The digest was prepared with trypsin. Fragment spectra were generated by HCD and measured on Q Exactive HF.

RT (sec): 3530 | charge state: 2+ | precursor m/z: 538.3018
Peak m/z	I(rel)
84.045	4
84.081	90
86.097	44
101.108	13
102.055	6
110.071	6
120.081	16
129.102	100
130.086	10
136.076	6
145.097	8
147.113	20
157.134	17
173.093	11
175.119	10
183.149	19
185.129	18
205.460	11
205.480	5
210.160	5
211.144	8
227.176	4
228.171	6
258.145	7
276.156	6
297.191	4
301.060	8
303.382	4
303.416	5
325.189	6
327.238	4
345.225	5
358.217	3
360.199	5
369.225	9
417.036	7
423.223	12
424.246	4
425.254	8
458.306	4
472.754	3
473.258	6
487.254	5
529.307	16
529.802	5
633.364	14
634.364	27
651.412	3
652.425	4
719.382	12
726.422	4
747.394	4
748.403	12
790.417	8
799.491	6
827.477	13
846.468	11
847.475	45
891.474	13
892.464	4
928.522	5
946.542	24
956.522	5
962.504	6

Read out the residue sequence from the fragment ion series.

The precursor is at m/z 538.3018, its charge is 2+, and its neutral mass is 1074.589 Da.

y series | from C-terminus | start H2O + H+ (19.018):
y1 175.119: +156.101 = R
y3 345.225: +170.106 = possibly A + V, or G + L/I (order not shown)
y4 458.306: +113.081 = L/I
y6 719.382: +261.076 = possibly C(+71.04) + S, or M(+15.99) + N (order not shown)
y7 790.417: +71.035 = A
y8 891.474: +101.057 = T
y9 962.504: +71.030 = A
From the last y ion up to MH+: 113.09 = L/I

Together the steps give LATA[261.076]L[170.106]R, with each open stretch written as its mass. L = Leu or Ile.

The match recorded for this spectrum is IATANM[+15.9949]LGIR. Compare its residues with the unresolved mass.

- NM[+15.9949]: calculated 261.078, observed 261.076
- GI: calculated 170.106, observed 170.106
The whole peptide comes to 1074.586 Da, against 1074.589 measured.

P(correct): 99%
Annotation:
86.10,L/I immonium
157.13,a2
175.12,y1
185.13,b2
345.23,y3
360.20,y6(2+)
458.31,y4
472.75,y9-H2O(2+)
719.38,y6
726.42,y7-CH4SO
790.42,y7
827.48,y8-CH4SO
891.47,y8
962.50,y9